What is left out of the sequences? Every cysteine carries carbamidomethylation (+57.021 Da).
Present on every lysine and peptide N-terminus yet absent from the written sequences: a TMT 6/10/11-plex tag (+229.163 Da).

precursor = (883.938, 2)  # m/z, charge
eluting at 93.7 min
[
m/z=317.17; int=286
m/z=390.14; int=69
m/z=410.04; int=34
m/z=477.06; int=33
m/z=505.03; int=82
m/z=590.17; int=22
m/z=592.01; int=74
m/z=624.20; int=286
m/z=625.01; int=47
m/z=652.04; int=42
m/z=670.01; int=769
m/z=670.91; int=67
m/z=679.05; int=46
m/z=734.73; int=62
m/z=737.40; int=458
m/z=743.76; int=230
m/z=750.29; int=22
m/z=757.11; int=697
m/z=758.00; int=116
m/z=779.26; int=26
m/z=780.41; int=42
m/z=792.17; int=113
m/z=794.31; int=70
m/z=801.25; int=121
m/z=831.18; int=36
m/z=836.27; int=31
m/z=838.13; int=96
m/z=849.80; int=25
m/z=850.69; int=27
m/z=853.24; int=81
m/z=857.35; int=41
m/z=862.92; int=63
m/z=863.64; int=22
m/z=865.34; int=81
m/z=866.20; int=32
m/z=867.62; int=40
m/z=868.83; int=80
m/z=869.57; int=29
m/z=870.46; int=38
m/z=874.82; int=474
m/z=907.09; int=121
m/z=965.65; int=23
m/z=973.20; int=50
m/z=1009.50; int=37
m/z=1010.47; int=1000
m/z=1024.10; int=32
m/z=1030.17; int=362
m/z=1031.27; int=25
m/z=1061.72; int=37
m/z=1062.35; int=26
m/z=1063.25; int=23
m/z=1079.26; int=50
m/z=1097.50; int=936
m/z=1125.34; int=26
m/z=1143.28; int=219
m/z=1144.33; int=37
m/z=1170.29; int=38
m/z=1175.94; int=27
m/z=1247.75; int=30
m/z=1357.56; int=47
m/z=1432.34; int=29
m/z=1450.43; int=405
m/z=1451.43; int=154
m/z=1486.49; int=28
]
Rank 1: SPPLLGSESPYEDF, secure
Mods: only the fixed ones
Chemical formula: C78[13C]4H120N15[15N]O27
Calculated mass: 1765.8613 Da
Matched intensity: 77%
Cleavages seen: 8 of 13
From protein: Microtubule-associated protein 1B (Map1b, P14873)
Residues: 1395-1408
Organism: Mus musculus
Specificity: one end was not made by the enzyme
Identified fragments: y3 410.04, y5 670.01, y6 757.11, y8 973.20, y9 1030.17, y10 1143.28, y13 1450.43, b1 317.17, b4 624.20, b5 737.40, b6 794.31, b8 1010.47, b9 1097.50, b11 1357.56, b12 1486.49, y5-18 652.04, y10-18 1125.34, a7 853.24, parent-18^2 874.82, b4 13C 625.01, y5 13C 670.91, y6 13C 758.00, y9 13C 1031.27, y10 13C 1144.33, y13 13C 1451.43

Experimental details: The sample material stems from Mus musculus. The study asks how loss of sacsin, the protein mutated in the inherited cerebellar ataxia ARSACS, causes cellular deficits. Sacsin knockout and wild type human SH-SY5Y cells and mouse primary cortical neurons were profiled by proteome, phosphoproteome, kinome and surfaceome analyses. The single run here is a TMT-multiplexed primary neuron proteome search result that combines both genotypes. Digestion was done with trypsin. Tandem mass spectra were obtained by CID. MS2 resolution: low (0.5 m/z tolerance).